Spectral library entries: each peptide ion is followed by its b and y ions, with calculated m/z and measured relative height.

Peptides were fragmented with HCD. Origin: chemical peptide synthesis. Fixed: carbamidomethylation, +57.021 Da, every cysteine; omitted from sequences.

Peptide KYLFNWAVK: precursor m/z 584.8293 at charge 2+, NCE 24
147.113; 0.18 "y(1)"
246.181; 0.09 "y(2)"
292.166; 0.15 "b(2)"
317.218; 0.03 "y(3)"
405.250; 0.06 "b(3)"
462.242; 0.04 "b(7) 2+"
503.298; 0.03 "y(4)"
520.782; 0.03 "y(8) 2+"
552.318; 0.05 "b(4)"
617.341; 0.09 "y(5)"
764.409; 0.30 "y(6)"
852.440; 0.03 "b(6)"
877.493; 0.72 "y(7)"
923.477; 0.13 "b(7)"
1022.546; 0.25 "b(8)"
1040.556; 1.00 "y(8)"

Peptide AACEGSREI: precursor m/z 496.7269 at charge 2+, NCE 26
132.102; 0.05 "y(1)"
143.081; 0.18 "b(2)"
303.112; 0.20 "b(3)"
417.246; 0.05 "y(3)"
425.690; 1.00 "y(7) 2+"
432.155; 0.05 "b(4)"
461.208; 0.13 "y(8) 2+"
504.278; 0.09 "y(4)"
561.299; 0.62 "y(5)"
690.342; 0.54 "y(6)"
732.309; 0.04 "b(7)"
850.372; 0.43 "y(7)"
861.352; 0.04 "b(8)"

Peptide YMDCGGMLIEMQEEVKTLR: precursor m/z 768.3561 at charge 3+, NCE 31
175.119; 0.35 "y(1)"
288.203; 0.09 "y(2)"
295.111; 0.28 "b(2)"
389.251; 0.27 "y(3)"
410.138; 0.30 "b(3)"
501.783; 0.07 "y(8) 2+"
517.346; 0.26 "y(4)"
567.303; 0.22 "y(9) 2+"
616.414; 0.19 "y(5)"
631.824; 0.26 "y(10) 2+"
684.212; 0.05 "b(6)"
688.366; 0.34 "y(11) 2+"
744.908; 0.26 "y(12) 2+"
810.428; 0.20 "y(13) 2+"
838.939; 0.23 "y(14) 2+"
867.450; 0.58 "y(15) 2+"
874.499; 0.35 "y(7)"
928.336; 0.05 "b(8)"
947.465; 0.47 "y(16) 2+"
1002.558; 0.41 "y(8)"
1004.979; 1.00 "y(17) 2+"
1070.499; 0.18 "y(18) 2+"
1133.598; 0.57 "y(9)"
1262.641; 0.86 "y(10)"
1375.725; 0.43 "y(11)"
1488.809; 0.16 "y(12)"
1619.849; 0.04 "y(13)"

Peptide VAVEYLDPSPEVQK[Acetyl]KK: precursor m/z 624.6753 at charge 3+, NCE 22
147.113; 0.01 "y(1)"
171.113; 0.35 "b(2)"
270.181; 0.17 "b(3)"
399.224; 0.11 "b(4)"
449.771; 0.06 "y(7) 2+"
541.814; 0.51 "y(9) 2+"
562.287; 0.07 "b(5)"
599.327; 0.27 "y(10) 2+"
655.869; 0.42 "y(11) 2+"
675.371; 0.04 "b(6)"
737.401; 0.96 "y(12) 2+"
790.398; 0.06 "b(7)"
801.922; 1.00 "y(13) 2+"
851.457; 0.85 "y(14) 2+"
886.975; 0.25 "y(15) 2+"
898.536; 0.03 "y(7)"
1082.620; 0.07 "y(9)"
1197.647; 0.01 "y(10)"

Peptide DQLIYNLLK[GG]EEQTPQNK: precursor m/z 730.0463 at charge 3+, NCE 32
147.113; 0.04 "y(1)"
244.093; 1.00 "b(2)"
261.156; 0.13 "y(2)"
357.177; 0.38 "b(3)"
389.214; 0.03 "y(3)"
470.261; 0.06 "b(4)"
486.267; 0.63 "y(4)"
587.315; 0.18 "y(5)"
608.302; 0.08 "y(9) 2+"
633.324; 0.01 "b(5)"
664.844; 0.05 "y(10) 2+"
715.373; 0.09 "y(6)"
721.386; 0.05 "y(11) 2+"
778.407; 0.04 "y(12) 2+"
844.416; 0.15 "y(7)"
851.936; 0.01 "b(13) 2+"
859.939; 0.10 "y(13) 2+"
860.451; 0.08 "b(7)"
916.481; 0.04 "y(14) 2+"
973.023; 0.02 "y(15) 2+"
973.458; 0.26 "y(8)"
1215.596; 0.22 "y(9)"
1328.680; 0.10 "y(10)"
1441.765; 0.04 "y(11)"
1555.807; 0.02 "y(12)"

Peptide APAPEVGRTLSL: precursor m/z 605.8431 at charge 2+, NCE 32
132.102; 0.03 "y(1)"
169.097; 0.48 "b(2)"
219.134; 0.06 "y(2)"
240.134; 0.22 "b(3)"
466.230; 0.01 "b(5)"
486.280; 0.87 "y(9) 2+"
496.780; 0.01 "b(10) 2+"
521.798; 0.06 "y(10) 2+"
540.296; 0.02 "b(11) 2+"
570.325; 0.09 "y(11) 2+"
589.367; 0.01 "y(5)"
646.388; 0.18 "y(6)"
745.457; 0.29 "y(7)"
874.499; 0.19 "y(8)"
971.552; 1.00 "y(9)"
992.552; 0.02 "b(10)"
1042.589; 0.42 "y(10)"
1139.642; 0.02 "y(11)"

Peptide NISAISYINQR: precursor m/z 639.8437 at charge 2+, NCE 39
175.119; 0.23 "y(1)"
228.134; 0.55 "b(2)"
303.178; 0.07 "y(2)"
315.166; 0.09 "b(3)"
386.203; 0.04 "b(4)"
417.220; 0.17 "y(3)"
530.305; 0.15 "y(4)"
693.368; 0.22 "y(5)"
780.400; 0.77 "y(6)"
893.484; 0.37 "y(7)"
964.521; 0.28 "y(8)"
1051.553; 1.00 "y(9)"

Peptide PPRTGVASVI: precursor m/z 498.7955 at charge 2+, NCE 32
132.102; 0.43 "y(1)"
231.170; 0.33 "y(2)"
255.145; 0.04 "b(5) 2+"
304.679; 0.09 "b(6) 2+"
340.198; 0.27 "b(7) 2+"
351.214; 0.04 "b(3)"
383.714; 0.70 "b(8) 2+"
433.248; 0.10 "b(9) 2+"
608.352; 0.23 "b(6)"
679.389; 0.50 "b(7)"
766.421; 1.00 "b(8)"
802.478; 0.04 "y(8)"
865.489; 0.48 "b(9)"
899.531; 0.48 "y(9)"

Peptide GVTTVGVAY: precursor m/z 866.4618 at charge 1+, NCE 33
157.097; 0.82 "b(2)"
182.081; 0.18 "y(1)"
253.118; 0.51 "y(2)"
258.145; 1.00 "b(3)"
352.187; 0.05 "y(3)"
359.193; 0.74 "b(4)"
409.208; 0.03 "y(4)"
458.261; 0.23 "b(5)"
508.277; 0.05 "y(5)"
515.282; 0.33 "b(6)"
614.351; 0.08 "b(7)"

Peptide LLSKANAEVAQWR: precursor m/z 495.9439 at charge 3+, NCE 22
175.119; 0.01 "y(1)"
227.175; 0.19 "b(2)"
245.132; 0.01 "y(3) 2+"
280.651; 0.06 "y(4) 2+"
330.185; 0.07 "y(5) 2+"
349.713; 0.02 "b(7) 2+"
361.198; 0.09 "y(2)"
414.235; 0.16 "b(8) 2+"
463.769; 0.08 "b(9) 2+"
489.257; 0.18 "y(3)"
499.287; 0.02 "b(10) 2+"
560.294; 0.50 "y(4)"
586.812; 0.02 "y(10) 2+"
627.382; 0.02 "b(6)"
630.328; 1.00 "y(11) 2+"
659.362; 0.32 "y(5)"
686.870; 0.26 "y(12) 2+"
698.420; 0.07 "b(7)"
788.405; 0.04 "y(6)"
827.462; 0.27 "b(8)"
926.531; 0.05 "b(9)"
1044.522; 0.02 "y(9)"

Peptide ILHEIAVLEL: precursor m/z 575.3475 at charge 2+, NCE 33
132.102; 0.26 "y(1)"
261.145; 0.09 "y(2)"
339.203; 0.01 "b(6) 2+"
364.234; 0.12 "b(3)"
374.229; 0.03 "y(3)"
388.737; 0.02 "b(7) 2+"
493.277; 0.30 "b(4)"
606.361; 0.26 "b(5)"
677.398; 0.76 "b(6)"
776.466; 1.00 "b(7)"
889.551; 0.20 "b(8)"
1018.593; 0.07 "b(9)"

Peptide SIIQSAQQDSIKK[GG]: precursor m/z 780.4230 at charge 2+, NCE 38
201.123; 0.76 "b(2)"
261.156; 0.45 "y(1)"
314.207; 0.16 "b(3)"
389.251; 1.00 "y(2)"
502.335; 0.15 "y(3)"
529.298; 0.02 "b(5)"
589.367; 0.24 "y(4)"
704.394; 0.20 "y(5)"
832.452; 0.10 "y(6)"
960.511; 0.08 "y(7)"
1031.548; 0.13 "y(8)"
1118.580; 0.32 "y(9)"
1246.639; 0.07 "y(10)"
1359.723; 0.03 "y(11)"